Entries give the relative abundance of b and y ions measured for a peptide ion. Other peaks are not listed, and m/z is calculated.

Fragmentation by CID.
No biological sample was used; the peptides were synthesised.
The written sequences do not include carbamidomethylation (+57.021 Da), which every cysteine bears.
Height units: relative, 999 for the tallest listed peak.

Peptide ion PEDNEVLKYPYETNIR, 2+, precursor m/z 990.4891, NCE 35
BEGIN PEAKS
342.1296,50 <b3>
456.1725,60 <b4>
503.2936,90 <y4>
585.2151,110 <b5>
592.3090,10 <y9²⁺>
632.3362,30 <y5>
684.2835,120 <b6>
698.3852,10 <y11²⁺>
762.9065,50 <y12²⁺>
795.3995,30 <y6>
797.3676,110 <b7>
819.9279,350 <y13²⁺>
846.8912,10 <b14²⁺>
877.4414,270 <y14²⁺>
892.4523,999 <y7>
925.4625,190 <b8>
941.9627,50 <y15²⁺>
1055.5156,959 <y8>
1088.5259,290 <b9>
1183.6106,400 <y9>
1185.5786,40 <b10>
1296.6947,330 <y10>
1348.6420,10 <b11>
1395.7631,100 <y11>
1477.6846,40 <b12>
1524.8057,20 <y12>
1805.8593,30 <b15>
END PEAKS

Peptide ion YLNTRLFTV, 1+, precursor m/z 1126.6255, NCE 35
BEGIN PEAKS
391.1976,80 <b3>
479.2864,20 <y4>
492.2453,100 <b4>
635.3875,130 <y5>
648.3464,999 <b5>
736.4352,260 <y6>
761.4304,250 <b6>
850.4781,110 <y7>
908.4988,340 <b7>
963.5622,100 <y8>
1009.5466,549 <b8>
END PEAKS

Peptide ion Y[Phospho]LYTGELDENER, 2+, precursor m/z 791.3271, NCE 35
BEGIN PEAKS
304.1616,40 <y2>
357.1210,260 <b2>
418.2045,110 <y3>
520.1843,220 <b3>
531.7385,10 <y9²⁺>
547.2471,180 <y4>
613.2702,589 <y10²⁺>
621.2320,290 <b4>
662.2740,460 <y5>
669.8123,30 <y11²⁺>
678.2535,70 <b5>
775.3581,569 <y6>
807.2961,170 <b6>
904.4007,160 <y7>
920.3801,210 <b7>
961.4221,879 <y8>
1035.4071,120 <b8>
1062.4698,999 <y9>
1164.4497,80 <b9>
1225.5331,340 <y10>
1278.4926,50 <b10>
1407.5352,50 <b11>
END PEAKS

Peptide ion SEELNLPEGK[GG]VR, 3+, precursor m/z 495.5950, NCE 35
BEGIN PEAKS
217.0819,160 <b2>
274.1874,20 <y2>
287.1770,20 <y4²⁺>
346.1245,40 <b3>
400.2247,529 <y6²⁺>
459.2086,30 <b4>
513.7881,40 <y8²⁺>
570.3302,180 <y9²⁺>
573.3467,110 <y4>
634.8515,999 <y10²⁺>
686.3356,90 <b6>
699.3728,20 <y11²⁺>
702.3893,40 <y5>
799.4421,160 <y6>
END PEAKS

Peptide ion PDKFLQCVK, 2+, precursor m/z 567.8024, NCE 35
BEGIN PEAKS
213.0870,110 <b2>
246.1812,30 <y2>
324.1809,20 <y5²⁺>
341.1819,230 <b3>
406.2119,220 <y3>
445.2155,20 <b7²⁺>
461.7626,949 <y7²⁺>
488.2504,310 <b4>
494.7497,50 <b8²⁺>
519.2761,480 <y8²⁺>
534.2704,270 <y4>
601.3344,170 <b5>
647.3545,649 <y5>
729.3930,160 <b6>
794.4229,999 <y6>
889.4236,70 <b7>
922.5179,290 <y7>
988.4921,250 <b8>
1037.5448,80 <y8>
END PEAKS

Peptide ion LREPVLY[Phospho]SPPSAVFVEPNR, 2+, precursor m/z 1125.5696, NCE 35
BEGIN PEAKS
386.2146,340 <y3>
399.2350,240 <b3>
496.2878,10 <b4>
509.7694,30 <y9²⁺>
515.2573,210 <y4>
558.2958,30 <y10²⁺>
568.2810,70 <b9²⁺>
595.3562,380 <b5>
606.8222,20 <y11²⁺>
614.3256,100 <y5>
650.3383,20 <y12²⁺>
695.8420,30 <b12²⁺>
708.4403,120 <b6>
745.3762,30 <b13²⁺>
761.3940,639 <y6>
771.8530,10 <y13²⁺>
860.4625,280 <y7>
877.9293,20 <y15²⁺>
926.4557,10 <y16²⁺>
931.4996,240 <y8>
951.4700,270 <b7>
981.4922,60 <b17²⁺>
990.9770,80 <y17²⁺>
1018.5316,160 <y9>
1038.5020,470 <b8>
1069.0276,170 <y18²⁺>
1115.5844,190 <y10>
1135.5547,20 <b9>
1212.6372,999 <y11>
1232.6075,20 <b10>
1299.6692,270 <y12>
1319.6395,40 <b11>
1390.6766,90 <b12>
1489.7451,500 <b13>
1542.6989,150 <y13>
1636.8135,120 <b14>
1655.7830,609 <y14>
1735.8818,320 <b15>
1754.8513,20 <y15>
1851.9041,480 <y16>
1864.9244,629 <b16>
1980.9467,40 <y17>
END PEAKS